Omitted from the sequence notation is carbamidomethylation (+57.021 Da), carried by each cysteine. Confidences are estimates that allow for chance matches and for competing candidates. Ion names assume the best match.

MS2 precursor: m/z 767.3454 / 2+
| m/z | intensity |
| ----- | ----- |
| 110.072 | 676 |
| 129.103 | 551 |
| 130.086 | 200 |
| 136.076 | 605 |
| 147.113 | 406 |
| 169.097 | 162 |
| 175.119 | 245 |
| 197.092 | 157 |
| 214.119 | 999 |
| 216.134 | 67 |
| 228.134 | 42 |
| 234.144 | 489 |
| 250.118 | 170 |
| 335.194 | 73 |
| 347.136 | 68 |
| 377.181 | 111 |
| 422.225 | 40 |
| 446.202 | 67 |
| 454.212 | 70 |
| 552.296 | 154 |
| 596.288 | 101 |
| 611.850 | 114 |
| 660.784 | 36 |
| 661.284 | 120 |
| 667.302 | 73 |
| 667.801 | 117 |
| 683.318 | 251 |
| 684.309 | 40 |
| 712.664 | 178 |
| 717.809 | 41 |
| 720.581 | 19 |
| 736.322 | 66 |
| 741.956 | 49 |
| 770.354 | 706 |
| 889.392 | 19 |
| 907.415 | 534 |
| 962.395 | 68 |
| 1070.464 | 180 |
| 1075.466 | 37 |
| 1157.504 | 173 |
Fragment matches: 147.11 (y1), 234.14 (y2), 335.19 (y3), 422.23 (y4), 596.29 (y6), 683.32 (y7), 770.35 (y8), 907.42 (y9), 454.21 (y9(2+)), 1070.46 (y10), 1157.50 (y11), 660.78 (y12(2+)), 717.81 (y13(2+)), 214.12 (b2), 377.18 (b3), 129.10 (y1-H2O), 130.09 (y1-NH3), 216.13 (y2-H2O), 889.39 (y9-H2O), 197.09 (b2-NH3), 446.20 (b4-H2O), 110.07 (immonium H), 136.08 (immonium Y)
Candidate: VNYSYHSSSSSTSK
Match confidence: 0.99
Modifications: none | Elemental formula: C64H96N18O26 | Calculated mass: 1532.6743 Da | Error: +1.3 ppm | Cleavages seen: 12 of 13 | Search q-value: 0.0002 | Stretches of unproven order: none

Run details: The sample was sourced from Arabidopsis thaliana. The study sought candidate interactors of post-Golgi Rab GTPases in Arabidopsis roots. GFP-tagged RAB-A5c, RAB-A2a and RAB-G3f were pulled down with anti-GFP beads from crosslinked microsomes, with untagged wild-type Col-0 plants as control, about three replicates per line. Interactor lists were ranked by comparing the proteomes. Sample conditions: strain: Col-0; material: roots; treatment: naphthyl acetic acid; dose: 5 µM; time: 3 days after treatment (17 days growth); medium: 0.3x Murashige and Skoog, 1% sucrose, liquid; extract: anti-GFP co-immunoprecipitation of crosslinked microsomes. Proteolysis was carried out with trypsin. Acquired on Q Exactive.